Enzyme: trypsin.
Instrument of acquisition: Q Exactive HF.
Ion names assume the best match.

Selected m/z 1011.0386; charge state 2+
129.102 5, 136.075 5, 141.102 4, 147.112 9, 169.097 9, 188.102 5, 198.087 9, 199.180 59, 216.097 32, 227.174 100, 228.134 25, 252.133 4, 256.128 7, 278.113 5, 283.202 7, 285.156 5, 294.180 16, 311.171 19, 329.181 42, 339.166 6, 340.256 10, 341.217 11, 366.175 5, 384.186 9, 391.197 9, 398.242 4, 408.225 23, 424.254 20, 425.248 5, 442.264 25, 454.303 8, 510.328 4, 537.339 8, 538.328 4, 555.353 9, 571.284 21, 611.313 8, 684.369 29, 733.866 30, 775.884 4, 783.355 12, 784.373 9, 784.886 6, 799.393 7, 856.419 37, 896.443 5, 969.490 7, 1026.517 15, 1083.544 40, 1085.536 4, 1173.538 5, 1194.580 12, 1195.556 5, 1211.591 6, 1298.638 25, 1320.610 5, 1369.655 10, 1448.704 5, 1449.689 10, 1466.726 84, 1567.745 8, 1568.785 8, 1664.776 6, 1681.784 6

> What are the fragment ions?
- y1-H2O, 129.102
- Y immonium, 136.075
- int. PA-CO, 141.102
- y1, 147.112
- int. PA, 169.097
- int. NT-CO, 188.102
- int. NT-H2O, 198.087
- a2, 199.180
- int. NT, 216.097
- b2, 227.174
- int. IN, 228.134
- int. PAS, 256.128
- int. YN, 278.113
- int. GGIG, 285.156
- y2, 294.180
- int. INT-H2O, 311.171
- int. INT, 329.181
- b3, 340.256
- int. LIN, 341.217
- int. NTPA, 384.186
- y3-NH3, 391.197
- y3, 408.225
- int. LINT, 442.264
- b4, 454.303
- b5-H2O, 537.339
- b5-NH3, 538.328
- b5, 555.353
- y4, 571.284
- y5, 684.369
- y14(2+), 733.866
- y15-NH3(2+), 775.884
- y6, 799.393
- y7, 856.419
- y8, 969.490
- y9, 1026.517
- y10, 1083.544
- y11-NH3, 1194.580
- y11, 1211.591
- y12, 1298.638
- y13, 1369.655
- y14-H2O, 1448.704
- y14-NH3, 1449.689
- y14, 1466.726
- y15, 1567.745
- y16-NH3, 1664.776

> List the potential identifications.
ILINTPASQGGIGDLYNFK
Reliability: 99%